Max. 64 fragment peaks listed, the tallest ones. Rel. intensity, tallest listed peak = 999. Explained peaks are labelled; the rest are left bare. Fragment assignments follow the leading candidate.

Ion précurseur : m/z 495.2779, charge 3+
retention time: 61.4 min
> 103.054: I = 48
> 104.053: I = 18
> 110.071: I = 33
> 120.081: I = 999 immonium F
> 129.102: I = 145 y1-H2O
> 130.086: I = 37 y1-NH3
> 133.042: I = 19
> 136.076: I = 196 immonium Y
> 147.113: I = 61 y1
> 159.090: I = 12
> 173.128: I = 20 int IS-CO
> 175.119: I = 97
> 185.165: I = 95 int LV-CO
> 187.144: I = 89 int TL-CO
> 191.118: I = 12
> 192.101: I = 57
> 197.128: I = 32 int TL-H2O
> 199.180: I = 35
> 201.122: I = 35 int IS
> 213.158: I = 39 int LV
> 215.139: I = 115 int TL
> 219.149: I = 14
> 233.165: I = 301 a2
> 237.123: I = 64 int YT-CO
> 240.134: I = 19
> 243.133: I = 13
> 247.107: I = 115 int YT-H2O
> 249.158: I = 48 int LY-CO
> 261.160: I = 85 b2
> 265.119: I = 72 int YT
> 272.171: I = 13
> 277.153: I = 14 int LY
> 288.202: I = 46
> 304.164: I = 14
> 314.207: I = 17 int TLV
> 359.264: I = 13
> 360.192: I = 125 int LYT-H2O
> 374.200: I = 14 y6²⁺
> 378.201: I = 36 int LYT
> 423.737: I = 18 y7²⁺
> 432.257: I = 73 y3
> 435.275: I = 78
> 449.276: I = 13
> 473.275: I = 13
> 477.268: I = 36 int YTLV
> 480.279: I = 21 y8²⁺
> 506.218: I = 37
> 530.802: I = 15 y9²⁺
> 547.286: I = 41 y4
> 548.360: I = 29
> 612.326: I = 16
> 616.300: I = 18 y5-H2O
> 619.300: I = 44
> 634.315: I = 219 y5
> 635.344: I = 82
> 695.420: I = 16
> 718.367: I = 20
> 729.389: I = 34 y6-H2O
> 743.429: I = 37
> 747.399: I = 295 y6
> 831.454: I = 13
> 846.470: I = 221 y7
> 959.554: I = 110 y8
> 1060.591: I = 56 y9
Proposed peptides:
1. FLYTLVISDREK (prob. 99%)
Modified residues: none; Elemental formula: C69H110N16O20; Monoisotopic mass: 1482.8082 Da; Error: +2.5 ppm; Intensity explained: 82%; Cleavages seen: 9 of 11; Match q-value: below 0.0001; Source protein: Large ribosomal subunit protein eL38 (DPMN_036254, A0A9D4RLS2); Protein positions: 41-52; Taxon: Dreissena polymorpha

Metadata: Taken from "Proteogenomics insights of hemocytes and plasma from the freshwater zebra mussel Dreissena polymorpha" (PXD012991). Source species: Dreissena polymorpha. The digesting enzyme was trypsin. MS used: Q Exactive.